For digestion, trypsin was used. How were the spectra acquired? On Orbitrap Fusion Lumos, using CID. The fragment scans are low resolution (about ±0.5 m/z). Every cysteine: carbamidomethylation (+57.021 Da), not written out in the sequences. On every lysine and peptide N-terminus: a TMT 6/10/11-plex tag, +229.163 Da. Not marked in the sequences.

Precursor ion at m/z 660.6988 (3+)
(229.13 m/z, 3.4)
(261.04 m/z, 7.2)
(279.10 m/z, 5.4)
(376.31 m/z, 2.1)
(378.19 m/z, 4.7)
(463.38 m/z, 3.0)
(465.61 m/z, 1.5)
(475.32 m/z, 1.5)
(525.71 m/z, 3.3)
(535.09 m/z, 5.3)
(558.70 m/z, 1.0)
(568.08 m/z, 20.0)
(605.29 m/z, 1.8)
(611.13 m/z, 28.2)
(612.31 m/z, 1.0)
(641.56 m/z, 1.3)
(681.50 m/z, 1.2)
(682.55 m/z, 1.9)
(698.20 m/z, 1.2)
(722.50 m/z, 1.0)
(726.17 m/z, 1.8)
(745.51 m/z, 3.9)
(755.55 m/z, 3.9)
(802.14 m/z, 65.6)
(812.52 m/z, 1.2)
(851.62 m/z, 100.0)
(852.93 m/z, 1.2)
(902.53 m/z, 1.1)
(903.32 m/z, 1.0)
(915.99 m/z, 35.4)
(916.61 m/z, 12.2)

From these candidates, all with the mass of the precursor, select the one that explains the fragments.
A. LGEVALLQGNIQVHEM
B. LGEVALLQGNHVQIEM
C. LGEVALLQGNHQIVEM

The peptide is LGEVALLQGNHQIVEM (C).

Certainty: confident
Interpreted peaks:
m/z 851.62: b14^2
m/z 802.14: b13^2
m/z 915.99: b15^2
m/z 261.04: y2-18
m/z 279.10: y2
m/z 378.19: y3
m/z 745.51: b12^2
m/z 463.38: b7^2